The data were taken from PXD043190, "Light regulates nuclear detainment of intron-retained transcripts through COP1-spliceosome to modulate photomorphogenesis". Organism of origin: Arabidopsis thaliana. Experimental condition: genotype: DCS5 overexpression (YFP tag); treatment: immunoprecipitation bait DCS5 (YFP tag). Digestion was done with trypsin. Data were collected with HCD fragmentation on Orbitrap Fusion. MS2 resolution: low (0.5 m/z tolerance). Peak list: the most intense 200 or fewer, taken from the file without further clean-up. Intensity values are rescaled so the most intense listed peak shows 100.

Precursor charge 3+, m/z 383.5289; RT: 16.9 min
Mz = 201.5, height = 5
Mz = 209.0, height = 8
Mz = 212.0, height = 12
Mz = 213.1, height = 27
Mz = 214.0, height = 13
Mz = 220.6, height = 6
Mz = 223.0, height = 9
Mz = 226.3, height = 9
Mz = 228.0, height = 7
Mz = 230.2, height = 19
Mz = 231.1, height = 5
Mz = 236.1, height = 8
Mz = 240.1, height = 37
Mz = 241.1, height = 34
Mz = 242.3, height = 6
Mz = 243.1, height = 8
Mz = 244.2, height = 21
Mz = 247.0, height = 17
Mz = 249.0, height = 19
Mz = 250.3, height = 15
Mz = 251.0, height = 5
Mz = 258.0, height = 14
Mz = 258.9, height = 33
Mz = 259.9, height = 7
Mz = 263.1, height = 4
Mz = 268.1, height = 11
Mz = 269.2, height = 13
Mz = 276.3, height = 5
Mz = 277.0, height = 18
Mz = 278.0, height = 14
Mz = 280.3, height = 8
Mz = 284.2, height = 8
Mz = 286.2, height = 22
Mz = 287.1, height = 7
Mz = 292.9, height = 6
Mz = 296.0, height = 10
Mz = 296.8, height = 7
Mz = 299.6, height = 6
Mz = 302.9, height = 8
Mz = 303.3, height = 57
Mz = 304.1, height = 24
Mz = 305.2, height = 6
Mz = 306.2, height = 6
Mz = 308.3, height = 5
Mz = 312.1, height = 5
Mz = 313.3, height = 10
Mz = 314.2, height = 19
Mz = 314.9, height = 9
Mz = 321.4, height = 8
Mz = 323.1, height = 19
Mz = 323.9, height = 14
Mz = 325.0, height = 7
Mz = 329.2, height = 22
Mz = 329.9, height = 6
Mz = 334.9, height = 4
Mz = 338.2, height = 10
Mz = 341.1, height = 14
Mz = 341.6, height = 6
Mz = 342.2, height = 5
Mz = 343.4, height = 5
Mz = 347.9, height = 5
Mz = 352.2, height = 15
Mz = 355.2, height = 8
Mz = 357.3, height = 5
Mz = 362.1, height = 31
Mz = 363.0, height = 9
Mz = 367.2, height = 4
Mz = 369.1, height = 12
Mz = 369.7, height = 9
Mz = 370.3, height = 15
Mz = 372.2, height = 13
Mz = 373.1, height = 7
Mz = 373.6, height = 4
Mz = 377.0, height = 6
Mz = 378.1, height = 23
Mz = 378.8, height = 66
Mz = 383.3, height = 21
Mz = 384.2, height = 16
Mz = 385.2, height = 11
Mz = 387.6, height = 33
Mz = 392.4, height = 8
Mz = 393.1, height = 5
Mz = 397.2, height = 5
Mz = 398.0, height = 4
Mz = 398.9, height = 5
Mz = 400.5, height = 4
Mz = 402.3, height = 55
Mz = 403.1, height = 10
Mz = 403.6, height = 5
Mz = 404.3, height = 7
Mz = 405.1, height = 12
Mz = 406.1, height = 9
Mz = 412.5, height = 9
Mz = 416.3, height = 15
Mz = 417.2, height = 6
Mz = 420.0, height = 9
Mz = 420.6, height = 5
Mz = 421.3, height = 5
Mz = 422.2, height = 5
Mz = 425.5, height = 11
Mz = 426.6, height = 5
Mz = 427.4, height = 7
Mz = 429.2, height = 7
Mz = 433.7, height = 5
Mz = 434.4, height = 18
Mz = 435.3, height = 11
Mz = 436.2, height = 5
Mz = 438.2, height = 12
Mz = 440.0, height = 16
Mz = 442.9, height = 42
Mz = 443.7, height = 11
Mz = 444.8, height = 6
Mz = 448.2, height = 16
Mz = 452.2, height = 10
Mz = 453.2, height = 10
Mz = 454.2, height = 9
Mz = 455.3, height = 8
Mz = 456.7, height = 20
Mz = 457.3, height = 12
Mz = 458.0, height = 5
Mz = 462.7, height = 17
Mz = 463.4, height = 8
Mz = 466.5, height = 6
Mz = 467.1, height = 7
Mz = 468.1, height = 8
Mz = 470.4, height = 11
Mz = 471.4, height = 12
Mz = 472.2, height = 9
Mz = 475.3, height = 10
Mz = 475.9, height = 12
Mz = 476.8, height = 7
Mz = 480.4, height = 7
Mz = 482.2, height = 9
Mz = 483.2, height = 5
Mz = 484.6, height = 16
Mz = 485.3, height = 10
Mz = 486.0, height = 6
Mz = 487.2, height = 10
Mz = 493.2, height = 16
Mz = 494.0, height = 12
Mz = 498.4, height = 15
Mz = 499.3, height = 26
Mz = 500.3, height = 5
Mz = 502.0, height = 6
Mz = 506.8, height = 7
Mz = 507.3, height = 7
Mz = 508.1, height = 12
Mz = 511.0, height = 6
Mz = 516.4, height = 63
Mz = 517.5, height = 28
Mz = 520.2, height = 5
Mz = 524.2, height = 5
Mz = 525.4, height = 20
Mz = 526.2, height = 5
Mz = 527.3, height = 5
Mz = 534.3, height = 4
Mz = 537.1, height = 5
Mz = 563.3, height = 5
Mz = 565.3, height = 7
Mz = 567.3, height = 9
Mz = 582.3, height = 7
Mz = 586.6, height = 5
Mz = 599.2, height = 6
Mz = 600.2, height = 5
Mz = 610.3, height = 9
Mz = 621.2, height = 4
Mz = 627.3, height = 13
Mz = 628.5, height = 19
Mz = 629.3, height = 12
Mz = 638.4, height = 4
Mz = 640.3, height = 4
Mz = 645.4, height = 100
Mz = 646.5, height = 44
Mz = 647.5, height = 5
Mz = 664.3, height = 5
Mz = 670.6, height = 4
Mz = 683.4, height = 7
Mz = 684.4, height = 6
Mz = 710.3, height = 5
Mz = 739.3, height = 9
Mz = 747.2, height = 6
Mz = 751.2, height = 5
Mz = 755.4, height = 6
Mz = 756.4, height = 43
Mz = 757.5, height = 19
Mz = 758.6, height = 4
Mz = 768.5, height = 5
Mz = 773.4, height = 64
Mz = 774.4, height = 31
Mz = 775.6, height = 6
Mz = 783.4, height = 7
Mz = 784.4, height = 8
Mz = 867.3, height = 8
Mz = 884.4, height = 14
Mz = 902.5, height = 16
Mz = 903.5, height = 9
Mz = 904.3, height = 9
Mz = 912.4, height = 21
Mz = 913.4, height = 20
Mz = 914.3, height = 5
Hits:
1) VM[Oxidation]EQENVKR | 99%
Molecular formula: C46H81N15O17S; Theoretical neutral mass: 1147.5656 Da; Precursor error: -0.6 ppm; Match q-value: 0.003; Cleavage: one end was not made by the enzyme; Order taken from the database: K8-R9
Peak annotations: 303.3 y2; 402.3 y3; 516.4 y4; 258.9 y4^2; 645.4 y5; 773.4 y6; 387.6 y6^2; 902.5 y7; 525.4 y8^2; 747.2 b6; 403.1 y3 isotope; 517.5 y4 isotope; 646.5 y5 isotope; 774.4 y6 isotope; 903.5 y7 isotope